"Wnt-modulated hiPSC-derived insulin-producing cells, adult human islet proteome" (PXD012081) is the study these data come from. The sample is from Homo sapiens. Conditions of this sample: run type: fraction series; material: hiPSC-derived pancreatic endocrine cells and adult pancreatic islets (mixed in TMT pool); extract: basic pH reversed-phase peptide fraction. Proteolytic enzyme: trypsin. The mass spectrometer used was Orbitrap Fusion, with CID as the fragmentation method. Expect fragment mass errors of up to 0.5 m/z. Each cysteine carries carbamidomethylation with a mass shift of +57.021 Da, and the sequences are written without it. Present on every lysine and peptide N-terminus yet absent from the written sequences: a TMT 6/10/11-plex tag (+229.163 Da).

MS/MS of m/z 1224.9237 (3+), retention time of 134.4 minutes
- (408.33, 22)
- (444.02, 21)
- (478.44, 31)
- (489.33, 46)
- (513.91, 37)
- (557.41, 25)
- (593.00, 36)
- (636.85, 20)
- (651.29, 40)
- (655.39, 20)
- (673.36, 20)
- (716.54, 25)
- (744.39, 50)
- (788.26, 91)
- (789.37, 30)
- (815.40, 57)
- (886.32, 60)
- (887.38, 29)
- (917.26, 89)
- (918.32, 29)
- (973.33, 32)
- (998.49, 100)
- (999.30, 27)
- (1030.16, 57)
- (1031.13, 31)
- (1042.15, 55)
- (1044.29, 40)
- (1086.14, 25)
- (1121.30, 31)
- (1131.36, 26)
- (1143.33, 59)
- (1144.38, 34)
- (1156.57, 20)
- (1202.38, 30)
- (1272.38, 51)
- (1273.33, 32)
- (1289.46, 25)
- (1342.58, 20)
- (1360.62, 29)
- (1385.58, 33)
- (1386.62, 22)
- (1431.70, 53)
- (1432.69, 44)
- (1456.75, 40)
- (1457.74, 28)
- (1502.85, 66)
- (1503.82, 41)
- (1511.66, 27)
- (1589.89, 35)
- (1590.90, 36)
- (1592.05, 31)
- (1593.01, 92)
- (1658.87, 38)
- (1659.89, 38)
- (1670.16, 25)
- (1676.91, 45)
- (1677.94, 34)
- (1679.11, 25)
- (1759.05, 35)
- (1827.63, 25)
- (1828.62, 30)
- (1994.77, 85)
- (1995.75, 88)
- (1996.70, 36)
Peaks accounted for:
y5	651.29
y6 +H	788.26
y7 +E	917.26
y8 +L	1030.16
y9 +L	1143.33
y10 +E	1272.38
y10++	636.85
y11 +L	1385.58
y12 +A	1456.75
y17	1827.63
y19++ +PA	998.49
y20++ +S	1042.15
y22++ +AS	1121.30
y23++ +A	1156.57
b3 +STA	489.33
b5 +PS	673.36
b6 +A	744.39
b7 +A	815.40
b7++	408.33
b8 +A	886.32
b8++	444.02
b9 +S	973.33
b11 +AS	1131.36
b12 +A	1202.38
b13 +S	1289.46
b14 +A	1360.62
b15 +A	1431.70
b16 +A	1502.85
b17 +S	1589.89
b18 +S	1676.91
b32++	1511.66
b5-H2O	655.39
b14-H2O	1342.58
b15++ or a6	716.54
b24++ or b10	1044.29
y6 M+1	789.37
y7 M+1	918.32
y8 M+1	1031.13
y9 M+1	1144.38
y10 M+1	1273.33
y11 M+1	1386.62
b15 M+1	1432.69
y12 M+1	1457.74
b16 M+1	1503.82
b17 M+1	1590.90
b18 M+1	1677.94
y17 M+1	1828.62
Best candidate: STAPSAAASASASAAASSPAGGGAEALELLEHCGVCR isolated at M+1
Estimated confidence: 0.90
Mods: only the fixed ones; Monoisotopic mass: 3670.7518 Da; Share of listed intensity explained: 72%; Bond coverage: 23 of 36; Protein's organism: Homo sapiens; Order taken from the database: S1-A3, P4-S5, A10-S11, P19-A20, G21-E25, C33-R37